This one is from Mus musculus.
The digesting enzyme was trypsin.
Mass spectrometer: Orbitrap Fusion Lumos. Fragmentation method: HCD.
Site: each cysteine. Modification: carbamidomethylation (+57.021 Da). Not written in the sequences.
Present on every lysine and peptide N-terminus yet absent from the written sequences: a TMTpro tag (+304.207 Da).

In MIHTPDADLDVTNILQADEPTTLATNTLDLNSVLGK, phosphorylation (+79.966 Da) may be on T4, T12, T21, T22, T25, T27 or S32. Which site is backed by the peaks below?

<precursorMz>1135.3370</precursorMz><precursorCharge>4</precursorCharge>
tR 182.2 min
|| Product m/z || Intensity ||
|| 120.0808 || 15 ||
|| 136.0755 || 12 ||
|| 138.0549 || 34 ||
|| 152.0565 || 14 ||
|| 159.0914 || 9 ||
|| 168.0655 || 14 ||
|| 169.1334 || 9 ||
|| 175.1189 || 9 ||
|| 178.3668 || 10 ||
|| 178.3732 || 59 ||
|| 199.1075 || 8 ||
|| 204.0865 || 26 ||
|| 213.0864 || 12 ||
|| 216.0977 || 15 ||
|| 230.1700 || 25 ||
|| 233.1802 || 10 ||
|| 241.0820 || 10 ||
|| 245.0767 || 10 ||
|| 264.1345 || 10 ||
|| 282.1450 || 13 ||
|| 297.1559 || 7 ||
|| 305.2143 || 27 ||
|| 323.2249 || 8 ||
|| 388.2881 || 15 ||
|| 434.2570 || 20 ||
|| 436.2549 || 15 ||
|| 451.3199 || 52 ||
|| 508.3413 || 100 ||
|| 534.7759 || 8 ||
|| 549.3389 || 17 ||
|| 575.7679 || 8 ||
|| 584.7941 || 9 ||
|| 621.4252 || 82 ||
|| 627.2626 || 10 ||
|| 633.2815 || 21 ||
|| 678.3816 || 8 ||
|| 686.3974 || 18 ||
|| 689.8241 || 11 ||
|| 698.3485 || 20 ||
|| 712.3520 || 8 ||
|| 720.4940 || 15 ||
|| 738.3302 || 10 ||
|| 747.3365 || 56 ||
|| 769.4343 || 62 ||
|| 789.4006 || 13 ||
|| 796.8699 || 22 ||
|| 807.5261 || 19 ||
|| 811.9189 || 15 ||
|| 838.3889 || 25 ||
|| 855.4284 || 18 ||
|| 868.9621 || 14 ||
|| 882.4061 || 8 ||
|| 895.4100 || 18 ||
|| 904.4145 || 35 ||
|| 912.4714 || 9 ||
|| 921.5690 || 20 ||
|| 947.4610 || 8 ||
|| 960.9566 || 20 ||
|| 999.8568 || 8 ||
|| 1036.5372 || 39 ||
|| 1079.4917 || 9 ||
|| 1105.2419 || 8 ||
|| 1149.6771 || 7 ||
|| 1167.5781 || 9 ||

The site is T4, and the peptide is written MIHT[+79.9663]PDADLDVTNILQADEPTTLATNTLDLNSVLGK. T4, not T12, is consistent with b8^2 at 633.2815, b10^2 at 747.3365 and b11^2 at 796.8699. b10^2 at 747.3365, b11^2 at 796.8699 and b13^2 at 904.4145 will fit T4 but will not fit T21. b10^2 at 747.3365, b11^2 at 796.8699 and b13^2 at 904.4145 can be matched with the modification on T4, but not with it on T22.

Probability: 99%
Explained peaks: 508.3413 y2; 621.4252 y3; 769.4343 b4-H3PO4; 747.3365 b10^2; 451.3199 y1; 904.4145 b13^2; 305.2143 intact tag; 838.3889 b12-H2O^2; 796.8699 b11^2; 633.2815 b8^2; 960.9566 b14^2; 921.5690 y6; 698.3485 b10-H3PO4^2; 807.5261 y5; 855.4284 b13-H3PO4^2; 895.4100 b13-H2O^2; 686.3974 b3; 549.3389 b2; 436.2549 b1; 720.4940 y4; 216.0977 int. TN; 213.0864 int. PD; 689.8241 b9^2; 627.2626 int. PDADLD; 245.0767 int. DE; 738.3302 b10-H2O^2; 1079.4917 b6; 1167.5781 b8-H3PO4; 575.7679 b7^2; 199.1075 int. PT; 1149.6771 y8